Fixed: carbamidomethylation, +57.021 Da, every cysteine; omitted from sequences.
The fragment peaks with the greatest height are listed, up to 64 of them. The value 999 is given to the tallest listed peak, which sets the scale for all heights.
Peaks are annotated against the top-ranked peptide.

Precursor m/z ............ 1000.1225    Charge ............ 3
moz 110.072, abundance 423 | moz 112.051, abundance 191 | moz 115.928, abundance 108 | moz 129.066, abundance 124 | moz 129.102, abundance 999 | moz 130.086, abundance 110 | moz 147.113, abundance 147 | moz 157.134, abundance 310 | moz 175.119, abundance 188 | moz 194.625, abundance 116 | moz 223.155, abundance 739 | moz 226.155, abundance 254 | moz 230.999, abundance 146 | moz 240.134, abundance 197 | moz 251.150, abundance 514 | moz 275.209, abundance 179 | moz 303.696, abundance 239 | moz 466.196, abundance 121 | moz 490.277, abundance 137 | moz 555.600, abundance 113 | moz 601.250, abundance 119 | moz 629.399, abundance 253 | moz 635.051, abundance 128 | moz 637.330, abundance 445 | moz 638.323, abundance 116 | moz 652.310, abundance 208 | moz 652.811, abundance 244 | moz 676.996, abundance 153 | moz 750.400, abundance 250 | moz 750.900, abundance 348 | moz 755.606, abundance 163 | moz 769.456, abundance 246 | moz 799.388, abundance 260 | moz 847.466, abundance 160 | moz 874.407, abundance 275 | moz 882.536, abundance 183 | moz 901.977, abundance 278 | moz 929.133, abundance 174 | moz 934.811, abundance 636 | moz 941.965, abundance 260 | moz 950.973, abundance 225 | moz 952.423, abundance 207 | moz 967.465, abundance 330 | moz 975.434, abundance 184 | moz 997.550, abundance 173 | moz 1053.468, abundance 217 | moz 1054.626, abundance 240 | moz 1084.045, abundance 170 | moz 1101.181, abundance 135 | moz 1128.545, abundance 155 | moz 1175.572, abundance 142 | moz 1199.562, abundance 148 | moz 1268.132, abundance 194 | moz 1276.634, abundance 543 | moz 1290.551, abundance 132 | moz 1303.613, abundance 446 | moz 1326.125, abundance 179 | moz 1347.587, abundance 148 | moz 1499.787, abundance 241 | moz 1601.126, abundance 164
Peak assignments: -
Proposed sequence: none found
Observed mass: 2997.346 Da

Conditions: The sample is from Homo sapiens. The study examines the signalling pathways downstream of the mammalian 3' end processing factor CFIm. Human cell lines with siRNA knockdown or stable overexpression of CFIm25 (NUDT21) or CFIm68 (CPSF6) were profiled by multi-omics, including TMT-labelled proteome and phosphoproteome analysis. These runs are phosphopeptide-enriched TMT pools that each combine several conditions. The sample: material: cultured cells (cell line). The instrument in this experiment was Q Exactive HF.